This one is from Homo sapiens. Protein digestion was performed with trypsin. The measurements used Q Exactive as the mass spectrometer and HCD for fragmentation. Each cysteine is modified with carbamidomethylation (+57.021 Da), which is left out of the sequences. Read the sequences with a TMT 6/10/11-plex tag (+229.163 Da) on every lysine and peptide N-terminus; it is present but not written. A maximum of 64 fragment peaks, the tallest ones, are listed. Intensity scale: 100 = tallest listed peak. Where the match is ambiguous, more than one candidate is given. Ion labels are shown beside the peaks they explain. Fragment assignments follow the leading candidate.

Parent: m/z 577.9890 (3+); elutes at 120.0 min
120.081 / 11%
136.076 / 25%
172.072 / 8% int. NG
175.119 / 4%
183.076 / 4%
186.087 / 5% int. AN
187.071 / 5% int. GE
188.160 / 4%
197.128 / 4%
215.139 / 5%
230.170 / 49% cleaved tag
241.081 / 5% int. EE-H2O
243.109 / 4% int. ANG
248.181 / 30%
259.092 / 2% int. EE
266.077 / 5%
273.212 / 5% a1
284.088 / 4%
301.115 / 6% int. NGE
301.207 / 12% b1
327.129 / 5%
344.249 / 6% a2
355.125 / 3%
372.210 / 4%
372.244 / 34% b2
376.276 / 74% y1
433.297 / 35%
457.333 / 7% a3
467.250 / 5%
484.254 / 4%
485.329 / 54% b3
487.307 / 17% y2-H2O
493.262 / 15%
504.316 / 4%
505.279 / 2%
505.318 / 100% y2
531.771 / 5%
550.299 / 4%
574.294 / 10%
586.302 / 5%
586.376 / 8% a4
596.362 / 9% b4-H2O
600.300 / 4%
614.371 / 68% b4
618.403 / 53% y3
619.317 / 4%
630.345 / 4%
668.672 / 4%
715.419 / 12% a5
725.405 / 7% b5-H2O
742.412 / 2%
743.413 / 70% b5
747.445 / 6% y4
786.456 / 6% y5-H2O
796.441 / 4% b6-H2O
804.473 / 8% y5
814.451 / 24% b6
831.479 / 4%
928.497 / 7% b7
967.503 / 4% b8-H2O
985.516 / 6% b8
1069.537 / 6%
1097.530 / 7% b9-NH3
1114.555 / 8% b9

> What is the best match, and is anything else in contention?
  AALEEANGEIEK | very high, 99%

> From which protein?
Mixed lineage kinase domain-like protein (MLKL, Q8NB16), residues 67 to 78.